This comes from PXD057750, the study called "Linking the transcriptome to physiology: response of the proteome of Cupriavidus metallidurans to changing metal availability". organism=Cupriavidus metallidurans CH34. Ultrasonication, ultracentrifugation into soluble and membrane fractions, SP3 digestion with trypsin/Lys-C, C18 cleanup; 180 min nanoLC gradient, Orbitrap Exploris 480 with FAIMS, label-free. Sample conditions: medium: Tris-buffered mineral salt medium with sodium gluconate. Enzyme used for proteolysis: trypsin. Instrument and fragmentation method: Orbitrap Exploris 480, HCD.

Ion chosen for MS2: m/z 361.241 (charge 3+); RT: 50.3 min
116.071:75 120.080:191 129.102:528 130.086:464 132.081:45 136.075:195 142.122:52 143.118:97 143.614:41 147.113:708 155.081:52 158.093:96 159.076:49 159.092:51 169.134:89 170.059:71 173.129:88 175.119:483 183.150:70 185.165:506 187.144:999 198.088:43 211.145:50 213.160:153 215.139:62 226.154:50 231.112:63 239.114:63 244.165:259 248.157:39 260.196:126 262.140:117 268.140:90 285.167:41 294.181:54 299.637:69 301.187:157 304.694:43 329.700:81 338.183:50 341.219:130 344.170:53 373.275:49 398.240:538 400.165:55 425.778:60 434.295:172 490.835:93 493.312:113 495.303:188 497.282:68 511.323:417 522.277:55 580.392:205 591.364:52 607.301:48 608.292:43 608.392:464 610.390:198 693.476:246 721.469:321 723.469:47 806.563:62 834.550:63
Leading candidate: TLQRPLLIK - almost certain, 98%
Molecular formula: C50H92N14O12
Theoretical neutral mass: 1080.7019 Da
Bonds covered: 5 of 8
Protein match: ATPase, AAA family (Rmet_0986, Q1LPQ4)
Residues: 36-44
Taxon: Cupriavidus metallidurans
Observed mass: 1080.701 Da
Residues whose order the peaks leave open: Q3-L6
Fragment matches: 187.14 y_3^2+; 147.11 y_1; 129.10 y_1-18; 130.09 y_1-17; 495.30 internal LQRP; 434.30 y_7^2+; 260.20 y_2; 490.84 y_8^2+; 215.14 b_2; 425.78 y_7-17^2+